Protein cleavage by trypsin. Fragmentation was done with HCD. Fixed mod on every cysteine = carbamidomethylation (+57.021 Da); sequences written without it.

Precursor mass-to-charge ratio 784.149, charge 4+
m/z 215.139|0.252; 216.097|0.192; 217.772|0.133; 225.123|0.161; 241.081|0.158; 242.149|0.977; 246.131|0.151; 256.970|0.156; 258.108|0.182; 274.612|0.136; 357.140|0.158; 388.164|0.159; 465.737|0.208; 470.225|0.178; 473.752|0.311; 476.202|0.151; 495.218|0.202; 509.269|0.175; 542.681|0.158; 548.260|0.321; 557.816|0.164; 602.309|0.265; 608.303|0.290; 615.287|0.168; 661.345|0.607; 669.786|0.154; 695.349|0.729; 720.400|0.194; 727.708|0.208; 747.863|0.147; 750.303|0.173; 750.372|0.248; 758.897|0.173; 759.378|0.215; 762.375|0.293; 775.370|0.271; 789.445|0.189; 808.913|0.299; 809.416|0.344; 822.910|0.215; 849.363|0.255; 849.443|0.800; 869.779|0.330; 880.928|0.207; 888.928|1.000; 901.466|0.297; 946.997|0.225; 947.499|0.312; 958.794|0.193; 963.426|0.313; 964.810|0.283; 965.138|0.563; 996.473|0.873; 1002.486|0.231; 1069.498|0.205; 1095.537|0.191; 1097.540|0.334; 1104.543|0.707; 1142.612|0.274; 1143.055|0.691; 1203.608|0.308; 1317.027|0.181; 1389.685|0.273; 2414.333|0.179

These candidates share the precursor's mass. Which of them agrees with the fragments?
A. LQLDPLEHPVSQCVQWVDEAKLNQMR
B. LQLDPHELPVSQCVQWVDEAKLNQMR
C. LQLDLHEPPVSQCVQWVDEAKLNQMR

C = LQLDLHEPPVSQCVQWVDEAKLNQMR.

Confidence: 99%
Assignments: y14^2+ 888.928, b2 242.149, y16^2+ 996.473, b7 849.443, y11^2+ 695.349, y9 1104.543, y19^2+ 1143.055, y5 661.345, y24^3+ M+1 965.138, b14^2+ M+1 809.416, y4 548.260, b8^2+ 473.752, y10 1203.608, b14^2+ 808.913, y19^3+ 762.375, y24^3+ 964.810, b10 1142.612, y11 1389.685, y10^2+ 602.309, b13-H2O^2+ 750.372, b13^2+ 759.378, int(DLHE) 495.218, b6 720.400, int(SQ) 216.097, y6 789.445, int(PPVSQ) 509.269, b2-NH3 225.123, int(QCV) 388.164